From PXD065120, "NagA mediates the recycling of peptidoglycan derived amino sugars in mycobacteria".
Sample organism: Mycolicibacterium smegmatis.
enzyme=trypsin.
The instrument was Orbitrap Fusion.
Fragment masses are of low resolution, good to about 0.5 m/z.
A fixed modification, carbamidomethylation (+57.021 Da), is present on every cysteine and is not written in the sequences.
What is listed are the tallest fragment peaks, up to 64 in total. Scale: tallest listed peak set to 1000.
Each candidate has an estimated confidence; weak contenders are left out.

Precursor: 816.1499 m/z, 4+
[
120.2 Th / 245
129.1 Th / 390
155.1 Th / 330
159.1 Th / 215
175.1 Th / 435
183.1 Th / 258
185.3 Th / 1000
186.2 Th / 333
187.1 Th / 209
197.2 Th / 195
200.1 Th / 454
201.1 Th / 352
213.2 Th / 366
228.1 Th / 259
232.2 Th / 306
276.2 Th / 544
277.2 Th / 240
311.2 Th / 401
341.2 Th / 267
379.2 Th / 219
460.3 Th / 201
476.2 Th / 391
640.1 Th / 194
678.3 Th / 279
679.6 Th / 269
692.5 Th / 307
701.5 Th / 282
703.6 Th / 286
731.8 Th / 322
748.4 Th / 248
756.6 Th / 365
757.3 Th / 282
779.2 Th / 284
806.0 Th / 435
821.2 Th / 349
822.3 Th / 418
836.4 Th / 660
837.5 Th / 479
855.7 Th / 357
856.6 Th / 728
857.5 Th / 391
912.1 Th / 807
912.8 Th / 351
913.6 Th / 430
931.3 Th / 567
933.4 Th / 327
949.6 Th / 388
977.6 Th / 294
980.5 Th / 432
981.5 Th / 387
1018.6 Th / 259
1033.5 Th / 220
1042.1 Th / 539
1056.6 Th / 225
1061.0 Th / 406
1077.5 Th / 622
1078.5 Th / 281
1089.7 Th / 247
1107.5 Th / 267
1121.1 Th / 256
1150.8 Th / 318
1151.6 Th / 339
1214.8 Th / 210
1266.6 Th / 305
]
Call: LGAHLASGTTVMHEGFVNFNAGTLGTSMVEGR
Confidence: 90%
Chemical formula: C140H221N41O45S2 | Calculated monoisotopic mass: 3260.5707 Da | Precursor mass error: -0.1 ppm | Intensity explained: 21% | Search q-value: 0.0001 | From protein: 2,3,4,5-tetrahydropyridine-2,6-dicarboxylate N-succinyltransferase (dapD, A0R2G5) | Protein positions: 167-198 | Taxon: Mycolicibacterium smegmatis | Observed mass: 3260.570 Da
Assignments:
120.2 imm(F)
175.1 y1
232.2 y2
379.2 b4
460.3 y4
678.3 y6
703.6 b14^2
731.8 b15^2
779.2 y7 or y22-H2O^3
836.4 y8
912.1 b18^2
949.6 y9
1033.5 y10-NH3 or b20-H2O^2
1107.5 y11